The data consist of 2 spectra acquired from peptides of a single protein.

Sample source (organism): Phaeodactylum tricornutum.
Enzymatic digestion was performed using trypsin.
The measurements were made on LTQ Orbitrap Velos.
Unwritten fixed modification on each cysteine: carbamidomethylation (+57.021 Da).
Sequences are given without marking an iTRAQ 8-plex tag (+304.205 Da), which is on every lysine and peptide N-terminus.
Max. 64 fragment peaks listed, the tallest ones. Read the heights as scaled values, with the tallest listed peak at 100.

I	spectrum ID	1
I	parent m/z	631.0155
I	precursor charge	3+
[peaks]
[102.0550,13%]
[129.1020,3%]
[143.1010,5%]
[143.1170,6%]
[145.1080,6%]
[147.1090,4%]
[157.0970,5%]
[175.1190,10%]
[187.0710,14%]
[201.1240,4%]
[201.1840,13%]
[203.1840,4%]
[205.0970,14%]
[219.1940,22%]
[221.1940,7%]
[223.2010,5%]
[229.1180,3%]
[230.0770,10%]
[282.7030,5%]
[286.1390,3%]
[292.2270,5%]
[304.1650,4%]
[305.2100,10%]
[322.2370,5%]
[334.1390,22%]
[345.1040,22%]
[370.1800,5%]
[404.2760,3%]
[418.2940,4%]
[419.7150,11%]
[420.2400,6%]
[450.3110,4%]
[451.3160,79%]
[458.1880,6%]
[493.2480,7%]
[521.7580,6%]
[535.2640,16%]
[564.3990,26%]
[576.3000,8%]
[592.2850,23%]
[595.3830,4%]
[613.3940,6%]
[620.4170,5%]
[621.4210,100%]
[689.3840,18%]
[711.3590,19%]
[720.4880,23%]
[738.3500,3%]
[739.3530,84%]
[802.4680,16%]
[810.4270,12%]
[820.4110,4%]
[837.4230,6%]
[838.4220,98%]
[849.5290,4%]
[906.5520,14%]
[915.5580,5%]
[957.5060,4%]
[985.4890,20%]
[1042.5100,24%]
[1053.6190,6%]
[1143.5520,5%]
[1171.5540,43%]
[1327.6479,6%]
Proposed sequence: DDGFVFGEVGLK
Probability correct: 0.99
Interpreted peaks: 102.06 = immonium E, 129.10 = VG-CO internal, 157.10 = VG internal, 187.07 = GE internal, 201.12 = EV-CO internal, 205.10 = GF internal, 229.12 = EV internal, 282.70 = y2^2+, 286.14 = GEV internal, 304.17 = GFV internal, 305.21 = intact tag, 334.14 = FGE internal, 420.24 = b1, 451.32 = y1, 535.26 = b2, 564.40 = y2, 592.29 = b3, 621.42 = y3, 711.36 = a4, 720.49 = y4, 739.35 = b4, 810.43 = a5, 820.41 = b5-H2O, 838.42 = b5, 849.53 = y5, 906.55 = y6, 985.49 = b6, 1042.51 = b7, 1053.62 = y7, 1143.55 = a8, 1171.55 = b8, 1327.65 = b10

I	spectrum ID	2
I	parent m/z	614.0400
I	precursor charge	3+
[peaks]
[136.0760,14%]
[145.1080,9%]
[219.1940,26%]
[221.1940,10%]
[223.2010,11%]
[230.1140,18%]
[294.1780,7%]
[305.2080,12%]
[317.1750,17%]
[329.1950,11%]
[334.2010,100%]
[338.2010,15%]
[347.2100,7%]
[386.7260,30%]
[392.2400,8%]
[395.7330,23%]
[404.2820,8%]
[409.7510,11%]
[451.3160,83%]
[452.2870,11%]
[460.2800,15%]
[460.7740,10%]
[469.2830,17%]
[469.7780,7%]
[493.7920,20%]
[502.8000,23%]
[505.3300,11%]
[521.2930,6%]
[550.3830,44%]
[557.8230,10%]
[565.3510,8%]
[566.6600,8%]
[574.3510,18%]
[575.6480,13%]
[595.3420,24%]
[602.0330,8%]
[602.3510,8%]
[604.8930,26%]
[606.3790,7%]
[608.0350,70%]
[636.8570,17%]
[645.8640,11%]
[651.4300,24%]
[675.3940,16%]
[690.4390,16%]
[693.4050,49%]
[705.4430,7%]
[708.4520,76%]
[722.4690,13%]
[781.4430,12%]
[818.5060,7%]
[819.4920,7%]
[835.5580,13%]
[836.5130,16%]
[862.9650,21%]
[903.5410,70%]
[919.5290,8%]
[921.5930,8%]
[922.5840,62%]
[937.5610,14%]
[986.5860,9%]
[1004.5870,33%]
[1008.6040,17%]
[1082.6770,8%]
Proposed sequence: VTTSPITQGTVK
Probability correct: 0.99
Interpreted peaks: 230.11 = TQ internal, 404.28 = b1, 409.75 = y5-H2O^2+, 451.32 = y1, 460.28 = y6-H2O^2+, 460.77 = y6-NH3^2+, 469.28 = y6^2+, 505.33 = b2, 550.38 = y2, 565.35 = y8-H2O^2+, 574.35 = y8^2+, 606.38 = b3, 608.04 = parent-H2O^3+, 651.43 = y3, 675.39 = b4-H2O, 690.44 = y4-H2O, 693.41 = b4, 708.45 = y4, 818.51 = y5-H2O, 819.49 = y5-NH3, 836.51 = y5, 903.54 = b6, 937.56 = y6, 986.59 = b7-H2O, 1004.59 = b7

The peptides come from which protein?
Uncharacterized protein (PHATRDRAFT_49618, B7GB85).

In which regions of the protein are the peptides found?
DDGFVFGEVGLK (459-470), VTTSPITQGTVK (931-942).

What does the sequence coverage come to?
The protein has 958 residues and they cover 24 of them (3%).